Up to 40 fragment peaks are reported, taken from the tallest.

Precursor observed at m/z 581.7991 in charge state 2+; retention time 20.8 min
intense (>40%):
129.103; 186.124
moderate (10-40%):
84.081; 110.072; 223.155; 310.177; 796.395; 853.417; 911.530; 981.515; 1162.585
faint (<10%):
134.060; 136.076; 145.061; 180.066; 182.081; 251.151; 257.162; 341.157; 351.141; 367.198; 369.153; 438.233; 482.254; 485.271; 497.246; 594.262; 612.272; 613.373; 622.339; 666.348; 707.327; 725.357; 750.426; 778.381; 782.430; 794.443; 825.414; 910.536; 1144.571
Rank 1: SGSHKDLAGKY
Probability: 99%
Modified residues: none
Calculated monoisotopic mass: 1161.5778 Da
Explained intensity: 53%
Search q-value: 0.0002
Protein match: COP9 signalosome complex subunit 4 (COPS4, Q9BT78)
Species: Homo sapiens
Order not fixed by the main ion series: S1-G2, S3-H4
Peak assignments: imm. K-NH3 = 84.081, imm. H = 110.072, imm. Y = 136.076, b2 = 145.061, y1 = 182.081, internal-AGK = 257.162, y2 = 310.177, a4 = 341.157, b4-H2O = 351.141, y3 = 367.198, b4 = 369.153, y4 = 438.233, b10-H2O^2+ = 482.254, b5 = 497.246, b6-H2O = 594.262, b6 = 612.272, y6 = 666.348, b7 = 725.357, b8-H2O = 778.381, y7 = 794.443, b8 = 796.395, b9 = 853.417, b10 = 981.515, parent = 1162.585

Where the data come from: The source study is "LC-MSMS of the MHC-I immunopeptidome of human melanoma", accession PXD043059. Source species: Homo sapiens. Tissue or cell lysis in CHAPS buffer, MHC I immunoprecipitation with W6/32 antibody beads, acid elution, C18 stage-tip peptide isolation; nanoLC-MS/MS on Orbitrap (Q Exactive HF / HF-X), positive mode, data-dependent acquisition. Sample details: extract: MHC class I immunoprecipitated peptides. Protease: none.